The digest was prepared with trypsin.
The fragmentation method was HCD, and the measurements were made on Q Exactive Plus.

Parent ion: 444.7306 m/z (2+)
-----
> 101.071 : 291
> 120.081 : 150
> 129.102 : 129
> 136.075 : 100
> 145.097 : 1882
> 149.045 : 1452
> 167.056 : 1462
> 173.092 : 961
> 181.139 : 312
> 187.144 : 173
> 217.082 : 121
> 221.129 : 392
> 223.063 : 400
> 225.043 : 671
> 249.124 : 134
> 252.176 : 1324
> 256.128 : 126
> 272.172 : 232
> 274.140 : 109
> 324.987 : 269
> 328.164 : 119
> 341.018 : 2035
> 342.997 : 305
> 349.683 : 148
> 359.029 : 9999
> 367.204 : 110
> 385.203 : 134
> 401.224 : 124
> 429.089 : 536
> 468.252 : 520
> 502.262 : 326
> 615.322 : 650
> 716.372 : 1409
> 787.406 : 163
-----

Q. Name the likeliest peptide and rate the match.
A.
#1 TATFTDAR(+6.02)	99%

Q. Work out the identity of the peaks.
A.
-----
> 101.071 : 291 unassigned
> 120.081 : 150 imm(F)
> 129.102 : 129 unassigned
> 136.075 : 100 unassigned
> 145.097 : 1882 a2
> 149.045 : 1452 unassigned
> 167.056 : 1462 unassigned
> 173.092 : 961 b2
> 181.139 : 312 y1
> 187.144 : 173 unassigned
> 217.082 : 121 unassigned
> 221.129 : 392 unassigned
> 223.063 : 400 unassigned
> 225.043 : 671 unassigned
> 249.124 : 134 unassigned
> 252.176 : 1324 y2
> 256.128 : 126 b3-18
> 272.172 : 232 unassigned
> 274.140 : 109 b3
> 324.987 : 269 unassigned
> 328.164 : 119 unassigned
> 341.018 : 2035 unassigned
> 342.997 : 305 unassigned
> 349.683 : 148 y6-18^2
> 359.029 : 9999 unassigned
> 367.204 : 110 y3
> 385.203 : 134 y7-18^2
> 401.224 : 124 unassigned
> 429.089 : 536 unassigned
> 468.252 : 520 y4
> 502.262 : 326 unassigned
> 615.322 : 650 y5
> 716.372 : 1409 y6
> 787.406 : 163 y7
-----